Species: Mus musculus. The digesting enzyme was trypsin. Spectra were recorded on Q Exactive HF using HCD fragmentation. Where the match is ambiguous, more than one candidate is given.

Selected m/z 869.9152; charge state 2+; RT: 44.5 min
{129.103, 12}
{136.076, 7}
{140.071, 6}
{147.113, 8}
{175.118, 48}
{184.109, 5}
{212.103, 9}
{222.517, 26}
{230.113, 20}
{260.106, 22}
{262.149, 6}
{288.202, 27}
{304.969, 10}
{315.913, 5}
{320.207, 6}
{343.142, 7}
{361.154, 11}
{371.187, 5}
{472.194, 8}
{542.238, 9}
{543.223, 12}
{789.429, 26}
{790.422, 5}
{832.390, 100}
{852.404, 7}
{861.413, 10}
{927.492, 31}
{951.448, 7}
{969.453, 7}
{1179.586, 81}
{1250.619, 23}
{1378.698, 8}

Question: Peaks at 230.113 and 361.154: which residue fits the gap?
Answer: The spacing of 131.041 matches methionine (M), whose residue mass is 131.040.

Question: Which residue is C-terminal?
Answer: Arginine, R.

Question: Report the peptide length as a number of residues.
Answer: A total of 15 residues.

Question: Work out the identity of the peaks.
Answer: y1 at 175.118, b2-H2O at 212.103, b2 at 230.113, internal MQ at 260.106, y2 at 262.149, b3-H2O at 343.142, b3 at 361.154, b4-NH3 at 472.194, b5-H2O at 542.238, b5-NH3 at 543.223, y7 at 832.390, parent-NH3(2+) at 861.413, y8-H2O at 951.448, y8 at 969.453, y10 at 1179.586, y11 at 1250.619, y12 at 1378.698

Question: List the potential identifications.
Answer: QTMQAPLHPSWEASR 0.99

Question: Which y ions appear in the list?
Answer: y1, y2, y7, y8, y10, y11 and y12.

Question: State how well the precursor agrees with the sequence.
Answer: The error is -5.7 ppm, given a calculated m/z of 869.9201.